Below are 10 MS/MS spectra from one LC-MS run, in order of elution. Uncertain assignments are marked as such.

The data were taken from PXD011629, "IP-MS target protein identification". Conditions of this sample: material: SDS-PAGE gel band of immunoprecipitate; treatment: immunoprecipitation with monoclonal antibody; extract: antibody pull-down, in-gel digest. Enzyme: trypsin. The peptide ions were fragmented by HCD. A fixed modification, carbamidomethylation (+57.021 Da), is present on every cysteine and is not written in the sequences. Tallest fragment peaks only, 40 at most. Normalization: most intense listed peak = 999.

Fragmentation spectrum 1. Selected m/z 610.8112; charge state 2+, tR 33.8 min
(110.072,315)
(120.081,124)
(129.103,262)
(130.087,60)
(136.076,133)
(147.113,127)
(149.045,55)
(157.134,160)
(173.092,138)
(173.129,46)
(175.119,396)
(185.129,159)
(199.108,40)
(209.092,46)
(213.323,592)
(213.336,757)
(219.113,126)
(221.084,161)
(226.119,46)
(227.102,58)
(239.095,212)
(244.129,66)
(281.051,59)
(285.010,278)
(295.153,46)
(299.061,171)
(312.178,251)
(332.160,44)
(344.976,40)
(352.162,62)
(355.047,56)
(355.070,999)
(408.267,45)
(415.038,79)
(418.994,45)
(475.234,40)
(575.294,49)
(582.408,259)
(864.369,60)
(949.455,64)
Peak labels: -
Best match: unknown

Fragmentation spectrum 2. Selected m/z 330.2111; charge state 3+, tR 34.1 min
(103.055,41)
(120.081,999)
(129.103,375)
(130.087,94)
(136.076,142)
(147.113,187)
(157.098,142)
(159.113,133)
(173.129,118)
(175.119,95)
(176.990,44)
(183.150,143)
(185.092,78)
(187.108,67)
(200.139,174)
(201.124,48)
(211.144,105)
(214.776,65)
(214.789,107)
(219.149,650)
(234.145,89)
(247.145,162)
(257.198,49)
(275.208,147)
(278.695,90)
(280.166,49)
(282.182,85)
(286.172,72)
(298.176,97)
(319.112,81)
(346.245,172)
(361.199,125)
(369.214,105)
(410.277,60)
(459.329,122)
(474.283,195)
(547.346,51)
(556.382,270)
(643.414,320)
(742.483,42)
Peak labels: y1 +K = 147.113, y2 +K = 275.208, y3 +A = 346.245, y4 +L = 459.329, y5 +P = 556.382, y5++ = 278.695, y6 +S = 643.414, y7 +V = 742.483, b2 +VF = 247.145, y1-H2O = 129.103, y1-NH3 = 130.087, y2-H2O = 257.198, a2 = 219.149, internal-SP-CO = 157.098, internal-VS-CO = 159.113, internal-PL-CO = 183.150, internal-SP = 185.092, internal-VS = 187.108, internal-AK = 200.139, internal-PL = 211.144, internal-SPL-H2O = 280.166, internal-PLA = 282.182, internal-SPL = 298.176, internal-SPLA = 369.214, internal-PLAK = 410.277, Imm-F = 120.081
Best match: VFVSPLAKK
Est. probability: 99%
Runners-up: n/a
Theoretical neutral mass: 987.6117 Da
Share of listed intensity explained: 79%

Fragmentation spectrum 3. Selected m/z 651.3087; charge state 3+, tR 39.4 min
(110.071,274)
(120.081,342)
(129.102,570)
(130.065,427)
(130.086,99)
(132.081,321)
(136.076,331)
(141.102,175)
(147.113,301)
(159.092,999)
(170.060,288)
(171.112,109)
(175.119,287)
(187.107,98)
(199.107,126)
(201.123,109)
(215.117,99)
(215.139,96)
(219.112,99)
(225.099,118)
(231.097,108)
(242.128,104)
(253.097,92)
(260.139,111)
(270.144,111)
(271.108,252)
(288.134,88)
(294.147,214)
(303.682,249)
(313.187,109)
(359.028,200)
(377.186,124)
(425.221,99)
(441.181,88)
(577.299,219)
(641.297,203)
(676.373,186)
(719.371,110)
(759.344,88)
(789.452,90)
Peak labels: y1 +K = 147.113, y2 +M[+15.9949] = 294.147, y3 +M[+15.9949] = 441.181, y5 +TV = 641.297, b2 +WT = 288.134, y1-H2O = 129.102, y1-NH3 = 130.086, y3-CH4SO = 377.186, y5-CH4SO = 577.299, y6-CH4SO = 676.373, y7-CH4SO = 789.452, a2 = 260.139, Imm-H = 110.071, Imm-W = 159.092
Best match: WTEIEDSHTLVTVM[+15.9949]M[+15.9949]K
Est. probability: 90%
Runners-up: n/a
Theoretical neutral mass: 1950.9067 Da
Share of listed intensity explained: 44%

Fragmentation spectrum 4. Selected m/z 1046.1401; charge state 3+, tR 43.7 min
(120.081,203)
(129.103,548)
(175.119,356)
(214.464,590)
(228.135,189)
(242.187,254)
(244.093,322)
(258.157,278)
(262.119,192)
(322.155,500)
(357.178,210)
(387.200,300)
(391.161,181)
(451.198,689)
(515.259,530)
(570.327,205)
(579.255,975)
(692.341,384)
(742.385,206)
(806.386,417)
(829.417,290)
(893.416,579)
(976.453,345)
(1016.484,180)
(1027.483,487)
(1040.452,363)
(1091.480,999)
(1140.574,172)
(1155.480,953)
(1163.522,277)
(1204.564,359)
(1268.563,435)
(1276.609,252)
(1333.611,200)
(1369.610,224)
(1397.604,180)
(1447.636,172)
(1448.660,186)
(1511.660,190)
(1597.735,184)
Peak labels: -
Best match: not identified

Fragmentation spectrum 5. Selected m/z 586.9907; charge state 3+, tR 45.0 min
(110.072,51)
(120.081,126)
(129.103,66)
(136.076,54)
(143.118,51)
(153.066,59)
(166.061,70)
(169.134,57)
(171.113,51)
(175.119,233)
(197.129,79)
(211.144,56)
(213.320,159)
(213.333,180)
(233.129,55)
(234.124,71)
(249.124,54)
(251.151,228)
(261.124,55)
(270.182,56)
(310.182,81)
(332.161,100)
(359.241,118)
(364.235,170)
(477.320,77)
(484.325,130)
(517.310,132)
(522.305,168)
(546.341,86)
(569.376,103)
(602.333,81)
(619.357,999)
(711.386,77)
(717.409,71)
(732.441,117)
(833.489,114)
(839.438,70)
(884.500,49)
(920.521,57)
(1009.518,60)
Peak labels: -
Best match: no confident match

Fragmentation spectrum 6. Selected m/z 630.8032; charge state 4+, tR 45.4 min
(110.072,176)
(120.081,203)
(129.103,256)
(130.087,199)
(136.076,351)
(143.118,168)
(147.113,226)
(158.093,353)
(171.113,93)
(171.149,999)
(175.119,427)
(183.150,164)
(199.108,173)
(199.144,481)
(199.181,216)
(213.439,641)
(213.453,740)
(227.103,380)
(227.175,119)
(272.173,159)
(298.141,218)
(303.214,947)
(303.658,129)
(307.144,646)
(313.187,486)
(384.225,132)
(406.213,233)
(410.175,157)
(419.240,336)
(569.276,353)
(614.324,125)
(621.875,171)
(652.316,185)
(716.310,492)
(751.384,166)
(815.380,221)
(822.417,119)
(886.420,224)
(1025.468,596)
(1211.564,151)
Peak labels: y1 +K = 147.113, y2 +C = 307.144, y3 +V = 406.213, y4 +Y = 569.276, y5 +M[+15.9949] = 716.310, y6 +V = 815.380, y7 +A = 886.420, b2 +VV = 199.144, b3 +N = 313.187, b4 +A = 384.225, y1-H2O = 129.103, y1-NH3 = 130.087, y5-CH4SO = 652.316, y6-CH4SO = 751.384, y7-CH4SO = 822.417, a2 = 171.149, internal-AV-CO = 143.118, internal-AV = 171.113, internal-PE-CO = 199.108, internal-PE = 227.103, internal-PEA = 298.141, internal-VM[+15.9949]Y = 410.175, Imm-H = 110.072, Imm-F = 120.081, Imm-Y = 136.076
Best match: VVNAPIFHVNSDDPEAVM[+15.9949]YVCK
Est. probability: 90%
Runners-up: n/a
Theoretical neutral mass: 2519.1825 Da
Share of listed intensity explained: 58%

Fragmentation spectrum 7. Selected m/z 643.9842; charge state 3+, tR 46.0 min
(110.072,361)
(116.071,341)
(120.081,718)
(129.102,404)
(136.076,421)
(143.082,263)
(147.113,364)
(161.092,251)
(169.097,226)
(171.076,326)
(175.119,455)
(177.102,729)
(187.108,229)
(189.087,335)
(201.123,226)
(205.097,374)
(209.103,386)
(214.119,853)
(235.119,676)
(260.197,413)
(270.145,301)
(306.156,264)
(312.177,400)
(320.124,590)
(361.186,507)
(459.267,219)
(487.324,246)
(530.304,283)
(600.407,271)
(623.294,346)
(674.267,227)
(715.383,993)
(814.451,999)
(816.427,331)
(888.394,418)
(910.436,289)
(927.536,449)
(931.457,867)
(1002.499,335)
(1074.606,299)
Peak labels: -
Best match: unidentified

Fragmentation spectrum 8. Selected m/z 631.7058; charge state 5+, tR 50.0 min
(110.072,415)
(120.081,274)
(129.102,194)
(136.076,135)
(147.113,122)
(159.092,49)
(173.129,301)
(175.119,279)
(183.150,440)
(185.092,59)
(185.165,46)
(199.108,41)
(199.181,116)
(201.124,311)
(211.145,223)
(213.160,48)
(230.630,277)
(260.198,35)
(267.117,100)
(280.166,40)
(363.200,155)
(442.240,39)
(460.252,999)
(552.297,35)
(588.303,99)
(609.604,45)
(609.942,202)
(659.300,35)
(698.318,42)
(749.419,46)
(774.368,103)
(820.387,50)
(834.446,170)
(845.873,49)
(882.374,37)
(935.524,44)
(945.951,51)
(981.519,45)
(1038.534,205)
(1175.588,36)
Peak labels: y1 +R = 175.119, y3 +TS = 363.200, y4 +P = 460.252, y4++ = 230.630, y8 = 834.446, y9 +F = 981.519, y10 +G = 1038.534, y11 +H = 1175.588, y11++ = 588.303, y15++ = 774.368, y19++ = 945.951, b2 +IS = 201.124, y4-H2O = 442.240, b3-H2O = 280.166, a2 = 173.129, internal-PL-CO = 183.150, internal-SP = 185.092, internal-PT = 199.108, internal-PL = 211.145, internal-PLFGH = 552.297, Imm-H = 110.072, Imm-F = 120.081
Best match: ISPLFGHLDM[+15.9949]HSGAQSGPMHGFGFGLPTSR
Est. probability: 90%
Runners-up: n/a
Theoretical neutral mass: 3153.4913 Da
Share of listed intensity explained: 77%

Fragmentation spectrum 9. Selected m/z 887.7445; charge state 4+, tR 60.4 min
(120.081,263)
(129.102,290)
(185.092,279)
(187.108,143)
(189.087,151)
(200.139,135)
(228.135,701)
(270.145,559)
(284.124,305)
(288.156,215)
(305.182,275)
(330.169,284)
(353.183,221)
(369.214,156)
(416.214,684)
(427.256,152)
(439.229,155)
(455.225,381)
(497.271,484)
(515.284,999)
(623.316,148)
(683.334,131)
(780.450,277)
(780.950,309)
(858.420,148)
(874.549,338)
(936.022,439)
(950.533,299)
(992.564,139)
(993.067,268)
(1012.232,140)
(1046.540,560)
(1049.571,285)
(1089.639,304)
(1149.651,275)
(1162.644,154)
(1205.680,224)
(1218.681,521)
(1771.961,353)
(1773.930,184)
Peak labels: y7 = 874.549, y10 +GGT = 1089.639, y11 +E = 1218.681, y15++ = 780.450, y17 +PD = 1771.961, y18++ +V = 936.022, y19++ +L = 992.564, y23++ = 1205.680, b2 +TS = 189.087, b3 +V = 288.156, b4 +Q = 416.214, b5 +V = 515.284, y1-H2O = 129.102, y3-NH3++ = 200.139, b3-H2O = 270.145, b5-H2O = 497.271, internal-PS = 185.092, internal-SV = 187.108, internal-VQ = 228.135, internal-PSPA = 353.183, internal-GTPL = 369.214, internal-IEAL = 427.256, internal-PANGV = 439.229, internal-PDGGK = 455.225, Imm-F = 120.081, y15++ isotope = 780.950, y19++ isotope = 993.067
Best match: TSVQVPSPANGVIEALLVPDGGKVEGGTPLFTLRK selected as M+1
Est. probability: 90%
Runners-up: n/a
Theoretical neutral mass: 3545.9457 Da
Share of listed intensity explained: 74%

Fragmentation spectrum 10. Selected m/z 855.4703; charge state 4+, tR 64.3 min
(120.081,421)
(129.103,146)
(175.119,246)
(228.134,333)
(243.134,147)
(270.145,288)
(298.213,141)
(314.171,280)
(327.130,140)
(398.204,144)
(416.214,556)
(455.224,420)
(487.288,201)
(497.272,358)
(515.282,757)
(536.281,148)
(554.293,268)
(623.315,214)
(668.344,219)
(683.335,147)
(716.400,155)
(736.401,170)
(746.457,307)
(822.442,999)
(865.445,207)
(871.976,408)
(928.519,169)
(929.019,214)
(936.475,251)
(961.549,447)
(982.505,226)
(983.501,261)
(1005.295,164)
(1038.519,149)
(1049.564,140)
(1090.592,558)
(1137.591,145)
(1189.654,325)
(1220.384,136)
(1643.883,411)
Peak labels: y1 +R = 175.119, y6 = 746.457, y9 +GGT = 961.549, y10 +E = 1090.592, y11 +V = 1189.654, y14++ +GGK = 716.400, y16 +PD = 1643.883, y16++ = 822.442, y17++ +V = 871.976, y18++ +L = 928.519, b4 = 416.214, b5 +V = 515.282, b11 = 1038.519, b12 +V = 1137.591, b3-H2O = 270.145, b4-H2O = 398.204, b5-H2O = 497.272, a5 = 487.288, internal-VQ = 228.134, internal-IE = 243.134, internal-ALL = 298.213, internal-IEA = 314.171, internal-PDGG = 327.130, internal-PDGGK = 455.224, internal-PDGGKV = 554.293, Imm-F = 120.081, y18++ isotope = 929.019
Best match: TSVQVPSPANGVIEALLVPDGGKVEGGTPLFTLR
Est. probability: 90%
Runners-up: n/a
Theoretical neutral mass: 3417.8508 Da
Share of listed intensity explained: 79%